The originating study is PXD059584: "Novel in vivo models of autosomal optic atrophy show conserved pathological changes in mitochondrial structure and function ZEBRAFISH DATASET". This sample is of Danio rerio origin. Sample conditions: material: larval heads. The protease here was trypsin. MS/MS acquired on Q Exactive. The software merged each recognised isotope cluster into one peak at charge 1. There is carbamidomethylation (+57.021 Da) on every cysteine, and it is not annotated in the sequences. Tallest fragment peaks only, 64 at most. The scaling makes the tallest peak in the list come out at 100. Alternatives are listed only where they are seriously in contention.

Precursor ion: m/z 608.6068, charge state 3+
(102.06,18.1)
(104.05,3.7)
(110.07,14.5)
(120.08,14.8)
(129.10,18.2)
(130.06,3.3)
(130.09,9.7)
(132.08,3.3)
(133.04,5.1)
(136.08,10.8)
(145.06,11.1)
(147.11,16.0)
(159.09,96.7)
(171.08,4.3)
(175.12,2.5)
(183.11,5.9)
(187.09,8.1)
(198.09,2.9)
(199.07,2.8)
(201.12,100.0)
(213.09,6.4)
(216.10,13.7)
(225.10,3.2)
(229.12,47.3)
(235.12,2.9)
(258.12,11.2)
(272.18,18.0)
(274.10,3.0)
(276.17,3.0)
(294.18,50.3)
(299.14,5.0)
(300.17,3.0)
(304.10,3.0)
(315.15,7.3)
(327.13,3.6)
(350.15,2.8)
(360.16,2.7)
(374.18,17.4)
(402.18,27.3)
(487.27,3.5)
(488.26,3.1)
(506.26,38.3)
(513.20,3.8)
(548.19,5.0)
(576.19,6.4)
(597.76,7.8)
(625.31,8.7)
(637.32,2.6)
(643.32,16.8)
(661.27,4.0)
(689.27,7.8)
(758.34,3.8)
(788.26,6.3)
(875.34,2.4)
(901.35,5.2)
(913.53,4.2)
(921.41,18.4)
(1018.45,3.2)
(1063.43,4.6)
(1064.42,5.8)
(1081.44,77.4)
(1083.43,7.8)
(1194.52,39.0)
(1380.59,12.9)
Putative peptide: VESGAWICYDHPDFK, 99%
Precursor mass error: +0.1 ppm
Matched intensity: 86%
Protein: Gamma-crystallin N-B (crygnb, Q6DGY7)
Location: 44-58
Neutral mass: 1822.799 Da
Identified fragments: 102.06 -> imm(E); 110.07 -> imm(H); 120.08 -> imm(F); 129.10 -> y1-H2O; 130.09 -> y1-NH3; 133.04 -> imm(C(cam)); 136.08 -> imm(Y); 145.06 -> SG internal; 147.11 -> y1; 159.09 -> imm(W); 198.09 -> SGA-H2O internal; 201.12 -> a2; 213.09 -> PD internal; 216.10 -> SGA internal; 229.12 -> b2; 235.12 -> HP internal; 258.12 -> AW internal; 272.18 -> WI-CO internal; 276.17 -> y2-H2O; 294.18 -> y2; 300.17 -> WI internal; 315.15 -> GAW internal; 350.15 -> DHP internal; 360.16 -> PDF internal; 402.18 -> SGAW internal; 506.26 -> y4; 513.20 -> YDHP internal; 576.19 -> CYDH internal; 597.76 -> y9²⁺; 625.31 -> y5-H2O; 643.32 -> y5; 758.34 -> y6; 921.41 -> y7; 1063.43 -> y8-H2O; 1064.42 -> y8-NH3; 1081.44 -> y8; 1194.52 -> y9; 1380.59 -> y10